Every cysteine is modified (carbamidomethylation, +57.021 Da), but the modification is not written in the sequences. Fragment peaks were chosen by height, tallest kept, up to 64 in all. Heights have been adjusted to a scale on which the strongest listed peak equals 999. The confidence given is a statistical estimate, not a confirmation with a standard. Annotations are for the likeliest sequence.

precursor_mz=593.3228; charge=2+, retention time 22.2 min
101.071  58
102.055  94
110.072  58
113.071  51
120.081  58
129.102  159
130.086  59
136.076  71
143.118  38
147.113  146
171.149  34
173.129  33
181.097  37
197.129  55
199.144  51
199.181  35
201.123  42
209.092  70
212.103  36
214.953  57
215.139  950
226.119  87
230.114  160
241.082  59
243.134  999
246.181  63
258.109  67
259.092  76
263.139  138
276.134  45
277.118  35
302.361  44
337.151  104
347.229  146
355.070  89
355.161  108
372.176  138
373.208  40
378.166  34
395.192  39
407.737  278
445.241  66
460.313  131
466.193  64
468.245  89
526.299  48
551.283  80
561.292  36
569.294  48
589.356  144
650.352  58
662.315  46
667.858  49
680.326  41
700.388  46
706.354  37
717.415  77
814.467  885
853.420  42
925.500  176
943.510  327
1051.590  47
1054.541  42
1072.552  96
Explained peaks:
| m/z | ion |
|---|---|
| 147.113 | y1 |
| 246.181 | y2 |
| 347.229 | y3 |
| 460.313 | y4 |
| 589.356 | y5 |
| 717.415 | y6 |
| 814.467 | y7 |
| 407.737 | y7²⁺ |
| 943.510 | y8 |
| 1072.552 | y9 |
| 243.134 | b2 |
| 372.176 | b3 |
| 129.102 | y1-H2O |
| 130.086 | y1-NH3 |
| 700.388 | y6-NH3 |
| 925.500 | y8-H2O |
| 1054.541 | y9-H2O |
| 215.139 | a2 |
| 173.129 | int. TV-CO |
| 201.123 | int. TV |
| 226.119 | int. PQ |
| 230.114 | int. QE-CO |
| 241.082 | int. EE-H2O |
| 258.109 | int. QE |
| 259.092 | int. EE |
| 337.151 | int. EPQ-H2O |
| 355.161 | int. EPQ |
| 468.245 | int. PQEL |
| 569.294 | int. PQELT |
| 101.071 | immonium Q |
| 102.055 | immonium E |
Leading candidate: LEEPQELTVK
How sure: 0.99
Also possible: n/a
PTMs: none
Elemental formula: C52H88N12O19
Calculated mass: 1184.6289 Da
Precursor error: +1.8 ppm
Bonds covered: 9 of 9
Protein's organism: Legionella pneumophila
Neutral mass: 1184.631 Da
Order not shown by the fragments: none

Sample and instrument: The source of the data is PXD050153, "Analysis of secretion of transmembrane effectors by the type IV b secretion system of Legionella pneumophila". Sample from Legionella pneumophila. The protease here was trypsin. The fragmentation method was HCD, and the measurements were made on Q Exactive.